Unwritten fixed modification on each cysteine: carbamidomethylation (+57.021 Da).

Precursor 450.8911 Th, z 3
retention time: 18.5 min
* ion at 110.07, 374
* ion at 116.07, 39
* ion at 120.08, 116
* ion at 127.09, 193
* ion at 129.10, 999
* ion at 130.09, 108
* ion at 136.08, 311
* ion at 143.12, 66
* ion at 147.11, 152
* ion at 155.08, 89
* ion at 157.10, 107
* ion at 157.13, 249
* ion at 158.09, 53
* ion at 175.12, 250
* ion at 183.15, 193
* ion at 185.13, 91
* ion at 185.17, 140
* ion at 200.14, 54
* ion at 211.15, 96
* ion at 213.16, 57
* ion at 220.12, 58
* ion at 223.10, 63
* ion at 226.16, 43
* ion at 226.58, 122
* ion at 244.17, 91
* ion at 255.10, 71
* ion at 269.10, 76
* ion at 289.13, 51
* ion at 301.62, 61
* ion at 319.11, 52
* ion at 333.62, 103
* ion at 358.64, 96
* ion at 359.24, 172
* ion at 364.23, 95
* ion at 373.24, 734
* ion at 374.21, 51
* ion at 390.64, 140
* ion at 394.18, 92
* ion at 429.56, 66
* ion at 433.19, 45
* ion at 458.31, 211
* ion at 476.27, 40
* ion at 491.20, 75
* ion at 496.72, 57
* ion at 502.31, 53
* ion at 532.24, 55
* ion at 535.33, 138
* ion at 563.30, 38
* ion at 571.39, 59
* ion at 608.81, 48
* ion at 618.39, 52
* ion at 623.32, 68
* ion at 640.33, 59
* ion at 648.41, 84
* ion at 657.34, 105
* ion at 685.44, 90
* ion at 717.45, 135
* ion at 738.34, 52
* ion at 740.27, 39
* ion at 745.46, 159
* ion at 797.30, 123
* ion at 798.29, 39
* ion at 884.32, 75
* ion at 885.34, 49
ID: HM(ox)DHENIVAIR
Match confidence: 0.99
Chemical formula: C56H91N19O18S | Error: +0.3 ppm | Bond coverage: 8 of 10 | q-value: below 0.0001 | Source protein: Mitogen-activated protein kinase 6 (MPK6, Q39026) | Location: 116-126 | Residues the ladder does not order: H1-D3
Peak annotations:
175.12: y(1)
359.24: y(3)
458.31: y(4)
571.39: y(5)
685.44: y(6)
476.27: y(8)^2
269.10: b(4)^2
333.62: b(5)^2
390.64: b(6)^2
496.72: b(8)^2
532.24: b(9)^2
158.09: y(1)-NH3
429.56: precursor-CH4SO^3
110.07: imm. H

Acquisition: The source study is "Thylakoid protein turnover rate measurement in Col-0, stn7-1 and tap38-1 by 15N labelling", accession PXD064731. The sample was sourced from Arabidopsis thaliana. Conditions of this sample: strain: Col-0; genotype: wild type; treatment: 15N metabolic labelling. The proteins underwent trypsin digestion. Instrument used: Orbitrap Exploris 240. Fragmentation used: HCD.